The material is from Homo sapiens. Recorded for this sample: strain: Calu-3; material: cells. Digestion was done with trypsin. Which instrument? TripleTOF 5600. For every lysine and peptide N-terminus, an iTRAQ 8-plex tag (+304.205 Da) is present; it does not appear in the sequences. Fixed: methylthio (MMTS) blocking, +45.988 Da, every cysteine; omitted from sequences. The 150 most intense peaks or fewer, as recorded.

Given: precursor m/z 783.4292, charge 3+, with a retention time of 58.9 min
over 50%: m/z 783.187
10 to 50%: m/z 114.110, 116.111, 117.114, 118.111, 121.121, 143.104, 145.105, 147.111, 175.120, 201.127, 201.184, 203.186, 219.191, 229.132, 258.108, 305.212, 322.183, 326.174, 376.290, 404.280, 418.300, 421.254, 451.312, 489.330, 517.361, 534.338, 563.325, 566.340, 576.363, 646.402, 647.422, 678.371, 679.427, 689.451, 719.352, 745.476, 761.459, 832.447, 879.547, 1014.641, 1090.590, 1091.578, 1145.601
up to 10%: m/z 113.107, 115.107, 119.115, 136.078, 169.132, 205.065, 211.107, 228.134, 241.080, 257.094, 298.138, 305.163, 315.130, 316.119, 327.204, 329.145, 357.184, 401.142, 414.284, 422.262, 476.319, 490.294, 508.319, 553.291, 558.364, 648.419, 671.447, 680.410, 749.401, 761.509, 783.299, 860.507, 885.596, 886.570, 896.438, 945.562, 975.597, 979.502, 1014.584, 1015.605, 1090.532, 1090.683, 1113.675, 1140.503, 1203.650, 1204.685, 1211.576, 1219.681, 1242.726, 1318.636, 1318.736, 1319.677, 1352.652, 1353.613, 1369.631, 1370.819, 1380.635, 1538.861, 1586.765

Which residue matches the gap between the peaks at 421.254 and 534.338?
A gap of 113.084 fits leucine or isoleucine (L/I), residue mass 113.084.

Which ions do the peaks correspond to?
113.107: reporter ion, 114.110: reporter ion, 115.107: reporter ion, 116.111: reporter ion, 117.114: reporter ion, 118.111: reporter ion, 119.115: reporter ion, 121.121: reporter ion, 175.120: y(1), 305.163: y(2)-NH3, 305.212: whole tag, 322.183: y(2), 327.204: int(VNI), 329.145: int(DVN), 376.290: a(1), 401.142: int(GNND), 404.280: b(1), 421.254: y(3), 517.361: b(2), 534.338: y(4), 646.402: b(3), 647.422: y(5), 648.419: y(5) iso1, 745.476: b(4), 761.459: y(6), 1090.590: y(9), 1145.601: b(8), 1203.650: y(10), 1586.765: y(14)-NH3

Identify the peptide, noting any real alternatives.
VIEVGNNDIDDVNIIVFR
Confidence in the match: 99%
Next best: none

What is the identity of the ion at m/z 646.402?
The ion b(3) gives the peak at m/z 646.402; it corresponds to the first 3 residues (VIE), charge 1+.

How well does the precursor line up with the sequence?
That is an error of -1.4 ppm, since the calculated m/z is 783.4303.

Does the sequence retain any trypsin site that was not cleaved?
None present.

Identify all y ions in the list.
y1, y2, y3, y4, y5, y6, y9 and y10.